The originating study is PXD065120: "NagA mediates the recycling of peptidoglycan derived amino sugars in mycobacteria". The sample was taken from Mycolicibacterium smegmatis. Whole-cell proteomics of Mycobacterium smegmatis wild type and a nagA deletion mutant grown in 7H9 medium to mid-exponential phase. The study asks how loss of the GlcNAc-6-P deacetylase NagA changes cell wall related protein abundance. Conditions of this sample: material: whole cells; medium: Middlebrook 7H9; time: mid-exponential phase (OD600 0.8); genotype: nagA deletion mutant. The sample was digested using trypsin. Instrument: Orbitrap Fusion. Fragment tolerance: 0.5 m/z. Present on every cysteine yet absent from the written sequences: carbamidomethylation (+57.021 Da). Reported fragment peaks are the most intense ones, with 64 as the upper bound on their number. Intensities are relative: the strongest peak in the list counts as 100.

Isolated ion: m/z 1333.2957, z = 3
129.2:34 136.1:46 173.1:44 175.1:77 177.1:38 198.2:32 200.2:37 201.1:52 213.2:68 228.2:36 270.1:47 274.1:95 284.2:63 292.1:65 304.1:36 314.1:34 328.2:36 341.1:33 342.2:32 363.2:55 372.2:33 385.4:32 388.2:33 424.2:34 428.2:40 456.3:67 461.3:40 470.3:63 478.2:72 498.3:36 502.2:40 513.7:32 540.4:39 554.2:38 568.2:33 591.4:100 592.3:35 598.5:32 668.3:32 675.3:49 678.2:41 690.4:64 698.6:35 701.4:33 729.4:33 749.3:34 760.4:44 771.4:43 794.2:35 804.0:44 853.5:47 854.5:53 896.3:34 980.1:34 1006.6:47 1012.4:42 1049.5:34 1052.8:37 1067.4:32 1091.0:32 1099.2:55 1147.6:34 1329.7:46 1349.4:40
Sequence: GFSLNTANFFTTEEEIGYGEAISGLTNGSHYVIDTSR
How sure: 0.90
Formula: C176H261N45O62
Calculated monoisotopic mass: 3996.8654 Da
Error: -0.0 ppm
Cleavages seen: 9 of 36
Residues whose order the peaks leave open: G1-S3, L4-T12, E13-I16, G17-H30, T35-S36
Annotated peaks:
- y1, 175.1
- y3, 363.2
- y4, 478.2
- y5, 591.4
- y6, 690.4
- y7, 853.5
- y21^2, 1099.2
- y25^2, 1349.4
- b3, 292.1
- b3-H2O, 274.1
- a2, 177.1
- imm(Y), 136.1
- y5 13C, 592.3